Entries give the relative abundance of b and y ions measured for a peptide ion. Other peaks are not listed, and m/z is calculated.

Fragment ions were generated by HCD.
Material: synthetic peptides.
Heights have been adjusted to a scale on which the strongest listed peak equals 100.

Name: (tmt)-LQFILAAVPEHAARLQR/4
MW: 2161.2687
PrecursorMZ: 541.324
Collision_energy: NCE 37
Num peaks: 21
175.119 11 y1
303.178 1 y2
343.254 7 b1
359.869 9 y9 3+
416.262 2 y3
426.252 21 y7 2+
471.313 47 b2
490.773 4 y8 2+
539.299 100 y9 2+
588.833 18 y10 2+
618.381 77 b3
624.352 42 y11 2+
659.871 66 y12 2+
714.437 2 y6
716.413 52 y13 2+
731.465 39 b4
772.955 2 y14 2+
844.549 10 b5
915.586 4 b6
986.624 4 b7
1077.591 3 y9

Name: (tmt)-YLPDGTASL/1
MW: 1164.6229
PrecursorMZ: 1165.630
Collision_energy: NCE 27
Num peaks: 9
393.234 35 b1
506.318 100 b2
660.320 39 y7
718.397 68 b4
773.404 20 y8
775.419 7 b5
876.466 16 b6
947.504 23 b7
1034.536 20 b8

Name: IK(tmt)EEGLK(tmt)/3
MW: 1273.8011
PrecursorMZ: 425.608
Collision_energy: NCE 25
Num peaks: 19
236.178 8 b2 2+
245.184 7 y2 2+
273.694 2 y3 2+
300.700 14 b3 2+
338.216 1 y4 2+
365.221 12 b4 2+
376.276 100 y1
393.732 13 b5 2+
402.737 1 y5 2+
450.274 2 b6 2+
471.349 50 b2
489.360 22 y2
546.381 90 y3
581.366 33 y6 2+
600.392 30 b3
675.424 14 y4
729.434 5 b4
786.456 17 b5
804.466 5 y5

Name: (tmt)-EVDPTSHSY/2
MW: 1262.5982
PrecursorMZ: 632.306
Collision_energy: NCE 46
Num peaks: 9
182.081 3 y1
269.113 1 y2
359.213 29 b1
406.172 2 y3
458.281 15 b2
573.308 100 b3
670.361 5 b4
771.409 6 b5
858.441 3 b6